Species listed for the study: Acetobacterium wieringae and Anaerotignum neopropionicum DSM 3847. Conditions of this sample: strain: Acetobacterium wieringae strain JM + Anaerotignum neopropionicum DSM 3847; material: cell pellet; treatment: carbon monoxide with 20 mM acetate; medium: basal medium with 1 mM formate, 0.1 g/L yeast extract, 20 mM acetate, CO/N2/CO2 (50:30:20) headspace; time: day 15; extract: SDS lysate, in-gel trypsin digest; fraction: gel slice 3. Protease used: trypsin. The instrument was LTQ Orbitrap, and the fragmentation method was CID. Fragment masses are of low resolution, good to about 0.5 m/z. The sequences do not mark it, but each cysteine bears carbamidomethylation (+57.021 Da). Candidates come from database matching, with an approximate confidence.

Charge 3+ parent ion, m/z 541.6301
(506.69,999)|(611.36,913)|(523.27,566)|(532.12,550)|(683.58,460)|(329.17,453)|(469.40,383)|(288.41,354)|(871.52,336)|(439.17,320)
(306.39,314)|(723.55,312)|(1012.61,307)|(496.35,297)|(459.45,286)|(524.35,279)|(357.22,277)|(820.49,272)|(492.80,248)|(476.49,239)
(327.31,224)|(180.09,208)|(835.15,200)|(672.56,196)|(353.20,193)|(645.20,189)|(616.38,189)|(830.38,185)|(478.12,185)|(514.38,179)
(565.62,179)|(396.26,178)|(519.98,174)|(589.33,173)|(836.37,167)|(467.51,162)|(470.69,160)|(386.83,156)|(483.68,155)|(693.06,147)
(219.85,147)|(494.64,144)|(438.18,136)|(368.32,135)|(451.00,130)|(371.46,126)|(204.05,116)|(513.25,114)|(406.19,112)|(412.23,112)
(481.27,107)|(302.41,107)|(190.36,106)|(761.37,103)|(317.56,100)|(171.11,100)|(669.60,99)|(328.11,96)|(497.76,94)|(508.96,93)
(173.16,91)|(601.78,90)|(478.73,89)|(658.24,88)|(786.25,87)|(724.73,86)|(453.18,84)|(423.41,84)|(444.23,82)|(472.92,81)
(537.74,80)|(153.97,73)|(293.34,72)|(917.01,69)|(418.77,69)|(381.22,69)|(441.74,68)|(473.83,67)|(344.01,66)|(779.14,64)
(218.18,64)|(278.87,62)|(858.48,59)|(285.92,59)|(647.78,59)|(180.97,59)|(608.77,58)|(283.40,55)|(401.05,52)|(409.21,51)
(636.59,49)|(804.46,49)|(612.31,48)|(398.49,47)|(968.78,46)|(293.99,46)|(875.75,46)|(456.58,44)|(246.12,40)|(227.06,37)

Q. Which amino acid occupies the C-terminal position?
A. Arginine, symbol R.

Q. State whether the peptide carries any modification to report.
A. Yes, it carries cyclisation to pyroglutamate on the N-terminus.

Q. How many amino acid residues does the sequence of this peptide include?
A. Number of residues: 14.

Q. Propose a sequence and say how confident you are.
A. {"[-17.0265]-QAFADRNPEPILLR": "90%"}

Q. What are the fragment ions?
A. y2 = 288.41, y5(2+) = 306.39, y8(2+) = 476.49, b9(2+) = 506.69, y4 = 514.38, y5 = 611.36, y5 iso1 = 612.31, y11(2+) = 647.78, b6 = 672.56, b9 = 1012.61

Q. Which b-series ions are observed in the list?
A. b6 and b9.

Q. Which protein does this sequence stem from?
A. Dihydropteroate synthase (LNN31_14565, A0ABY6HBW7, Acetobacterium wieringae), residues 20 to 33 (shared; other genes: 2).

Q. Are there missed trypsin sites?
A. 1, located after R6.